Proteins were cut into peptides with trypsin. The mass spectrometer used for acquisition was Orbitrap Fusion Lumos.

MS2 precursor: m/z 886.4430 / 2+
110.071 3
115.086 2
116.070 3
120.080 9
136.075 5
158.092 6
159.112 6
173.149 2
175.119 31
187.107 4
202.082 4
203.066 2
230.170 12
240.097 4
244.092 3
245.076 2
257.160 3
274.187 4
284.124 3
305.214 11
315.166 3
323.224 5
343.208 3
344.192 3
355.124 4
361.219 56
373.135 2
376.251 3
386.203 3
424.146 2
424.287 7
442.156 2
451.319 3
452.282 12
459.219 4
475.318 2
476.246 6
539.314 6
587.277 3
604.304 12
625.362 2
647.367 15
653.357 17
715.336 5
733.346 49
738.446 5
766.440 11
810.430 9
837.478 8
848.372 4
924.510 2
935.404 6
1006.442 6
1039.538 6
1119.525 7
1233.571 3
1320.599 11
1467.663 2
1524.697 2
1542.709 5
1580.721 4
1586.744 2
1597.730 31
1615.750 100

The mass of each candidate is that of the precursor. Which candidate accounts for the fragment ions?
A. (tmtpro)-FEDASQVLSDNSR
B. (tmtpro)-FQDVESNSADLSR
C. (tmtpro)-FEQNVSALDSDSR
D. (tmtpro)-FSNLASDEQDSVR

(tmtpro)-FSNLASDEQDSVR, candidate D.

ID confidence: 99%
Matched peaks: {"175.12": "y1 +R", "274.19": "y2 +V", "361.22": "y3 +S", "476.25": "y4 +D", "604.30": "y5 +Q", "733.35": "y6 +E", "848.37": "y7 +D", "935.40": "y8 +S", "1006.44": "y9 +A", "1119.53": "y10 +L", "1233.57": "y11 +N", "1320.60": "y12 +S", "452.28": "b1 +(tmtpro)-F", "539.31": "b2 +S", "653.36": "b3 +N", "766.44": "b4 +L", "837.48": "b5 +A", "924.51": "b6 +S", "1039.54": "b7 +D", "158.09": "y1-NH3", "257.16": "y2-NH3", "343.21": "y3-H2O", "344.19": "y3-NH3", "459.22": "y4-NH3", "587.28": "y5-NH3", "715.34": "y6-H2O", "424.29": "a1", "625.36": "a3", "738.45": "a4", "159.11": "internal SV-CO", "187.11": "internal SV", "202.08": "internal SN", "203.07": "internal SD", "244.09": "internal QD", "245.08": "internal DE", "315.17": "internal SNL", "355.12": "internal DEQ-H2O", "373.14": "internal DEQ", "386.20": "internal SNLA", "120.08": "immonium F", "305.21": "tag ion"}